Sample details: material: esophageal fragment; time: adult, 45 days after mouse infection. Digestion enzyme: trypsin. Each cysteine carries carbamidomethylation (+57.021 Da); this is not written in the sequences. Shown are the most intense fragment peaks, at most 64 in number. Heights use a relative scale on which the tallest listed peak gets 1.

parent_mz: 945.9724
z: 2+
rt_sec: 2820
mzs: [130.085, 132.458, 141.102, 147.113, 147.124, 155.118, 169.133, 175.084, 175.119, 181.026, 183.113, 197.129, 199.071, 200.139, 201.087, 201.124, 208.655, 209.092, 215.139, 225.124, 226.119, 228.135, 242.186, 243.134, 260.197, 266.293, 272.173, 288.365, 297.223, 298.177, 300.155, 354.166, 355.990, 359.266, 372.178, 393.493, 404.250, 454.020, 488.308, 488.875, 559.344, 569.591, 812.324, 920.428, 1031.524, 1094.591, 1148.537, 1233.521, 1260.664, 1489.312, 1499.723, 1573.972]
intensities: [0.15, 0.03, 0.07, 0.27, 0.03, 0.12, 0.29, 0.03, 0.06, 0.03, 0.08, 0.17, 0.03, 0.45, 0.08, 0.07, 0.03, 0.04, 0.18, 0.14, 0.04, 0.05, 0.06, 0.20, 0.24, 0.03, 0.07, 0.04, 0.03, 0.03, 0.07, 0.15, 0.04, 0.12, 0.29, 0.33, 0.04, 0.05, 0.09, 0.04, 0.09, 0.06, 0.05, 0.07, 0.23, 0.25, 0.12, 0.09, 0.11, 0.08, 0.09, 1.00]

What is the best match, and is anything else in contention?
{"ELEMQTKDEEVAEVLK": 0.99}

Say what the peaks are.
y1-17 130.085
y1 147.113
a2 215.139
b2-18 225.124
y2-18 242.186
b2 243.134
y2 260.197
internal EVA 300.155
b3-18 354.166
y3 359.266
b3 372.178
y4 488.308
y5 559.344
y9 1031.524
b10 1233.521
y11 1260.664

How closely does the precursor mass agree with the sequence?
The calculated m/z comes out at 945.9719, for an error of +0.5 ppm.